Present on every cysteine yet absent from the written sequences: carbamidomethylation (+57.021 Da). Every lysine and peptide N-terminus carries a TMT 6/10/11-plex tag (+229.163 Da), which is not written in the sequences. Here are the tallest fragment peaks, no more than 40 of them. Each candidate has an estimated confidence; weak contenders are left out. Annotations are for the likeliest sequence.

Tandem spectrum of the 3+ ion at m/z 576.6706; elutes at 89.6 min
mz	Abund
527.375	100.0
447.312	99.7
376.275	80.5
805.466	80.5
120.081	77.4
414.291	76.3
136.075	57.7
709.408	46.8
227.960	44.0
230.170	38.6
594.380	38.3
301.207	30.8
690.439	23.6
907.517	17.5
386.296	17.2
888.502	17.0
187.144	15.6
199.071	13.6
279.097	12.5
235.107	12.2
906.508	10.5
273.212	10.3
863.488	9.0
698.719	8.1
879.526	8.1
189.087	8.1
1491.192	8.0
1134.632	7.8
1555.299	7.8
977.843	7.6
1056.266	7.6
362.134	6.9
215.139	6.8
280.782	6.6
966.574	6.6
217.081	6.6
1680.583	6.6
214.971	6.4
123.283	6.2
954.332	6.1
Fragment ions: 376.28 [y1] | 447.31 [y2] | 594.38 [y3] | 709.41 [y4] | 301.21 [b1] | 414.29 [b2] | 527.38 [b3] | 690.44 [b4] | 805.47 [b5] | 906.51 [b6] | 1134.63 [b8] | 888.50 [b6-H2O] | 273.21 [a1] | 386.30 [a2] | 187.14 [int TL-CO] | 189.09 [int DT-CO] | 199.07 [int DT-H2O] | 215.14 [int TL] | 217.08 [int DT] | 279.10 [int YD] | 120.08 [F immonium] | 136.08 [Y immonium] | 230.17 [tag ion]
Sequence: ALIYDTLDFAK (confident)
Modified residues: only the fixed ones
Elemental formula: C76[13C]8H132N14[15N]2O22
Precursor error: -0.7 ppm
Matched intensity: 83%
Backbone bonds with an ion: 10 of 10
From protein: 40S ribosomal protein S24 (RpS24, Q9W229)
Termini: one end was not made by the enzyme
Order not fixed by the main ion series: none

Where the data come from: Organism of origin: Drosophila melanogaster. The sample: material: embryos; time: 18-24 h after egg laying; extract: anti-HA immunoprecipitation; mixed conditions: BRWD3-HA IP and Oregon-R control IP, 3 replicates each. The digestion used trypsin. Peptides were fragmented with HCD and the spectra were recorded on Orbitrap Fusion.